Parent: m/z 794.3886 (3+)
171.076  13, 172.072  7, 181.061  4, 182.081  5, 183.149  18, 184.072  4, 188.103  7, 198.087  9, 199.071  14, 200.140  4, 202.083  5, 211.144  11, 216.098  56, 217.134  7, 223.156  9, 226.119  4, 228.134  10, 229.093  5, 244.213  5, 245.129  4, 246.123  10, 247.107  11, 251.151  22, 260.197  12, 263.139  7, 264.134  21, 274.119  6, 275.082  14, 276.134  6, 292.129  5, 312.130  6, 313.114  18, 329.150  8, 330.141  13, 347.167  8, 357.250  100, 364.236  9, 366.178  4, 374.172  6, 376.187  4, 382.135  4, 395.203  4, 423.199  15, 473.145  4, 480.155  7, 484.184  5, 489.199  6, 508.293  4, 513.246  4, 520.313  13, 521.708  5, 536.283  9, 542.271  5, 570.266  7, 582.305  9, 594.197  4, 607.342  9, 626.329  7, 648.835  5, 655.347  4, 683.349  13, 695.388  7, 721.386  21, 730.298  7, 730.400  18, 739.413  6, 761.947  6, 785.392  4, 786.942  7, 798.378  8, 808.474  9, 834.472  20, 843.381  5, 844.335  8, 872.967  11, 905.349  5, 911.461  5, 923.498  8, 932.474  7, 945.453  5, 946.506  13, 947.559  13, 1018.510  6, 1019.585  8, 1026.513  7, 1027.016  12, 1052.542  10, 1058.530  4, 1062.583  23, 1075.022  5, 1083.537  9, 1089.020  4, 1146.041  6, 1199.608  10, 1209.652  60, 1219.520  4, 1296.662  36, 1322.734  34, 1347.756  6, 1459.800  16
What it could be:
#1 TNNC[Carbamidomethyl]FGDIHIFDIINSYPLK - 0.99
Elemental formula: C108H161N27O32S; Matched intensity: 63%; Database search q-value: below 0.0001; From protein: Leucine-rich repeat containing protein (EHI_164460, B1N3D5); Organism: Entamoeba histolytica
Fragment ions: 183.149 int PL-28, 184.072 int NS-18, 188.103 a2, 198.087 b2-18, 199.071 b2-17, 200.140 int IN-28, 202.083 int NS, 211.144 int PL, 216.098 b2, 223.156 int IH-28, 228.134 int IN, 229.093 int NN, 251.151 int IH, 260.197 y2, 275.082 int NC[Carbamidomethyl], 312.130 b3-18, 313.114 b3-17, 330.141 b3, 357.250 y3, 364.236 int IHI, 366.178 int DIH, 376.187 int IFD, 423.199 int GDIH, 473.145 b4-17, 480.155 int C[Carbamidomethyl]FGD, 513.246 int HIFD, 520.313 y4, 521.708 b9-17(2+), 607.342 y5, 721.386 y6, 730.400 y12(2+), 786.942 y13(2+), 834.472 y7, 872.967 y15(2+), 905.349 b8-17, 946.506 y16(2+), 947.559 y8, 1026.513 y17(2+), 1027.016 y17(2+) 13C, 1062.583 y9, 1075.022 y18-17(2+), 1083.537 y18(2+), 1209.652 y10, 1322.734 y11, 1459.800 y12

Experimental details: The sample is from Entamoeba histolytica HM-1:IMSS. The peptides come from proteins digested with trypsin. Instrument = Orbitrap Fusion Lumos.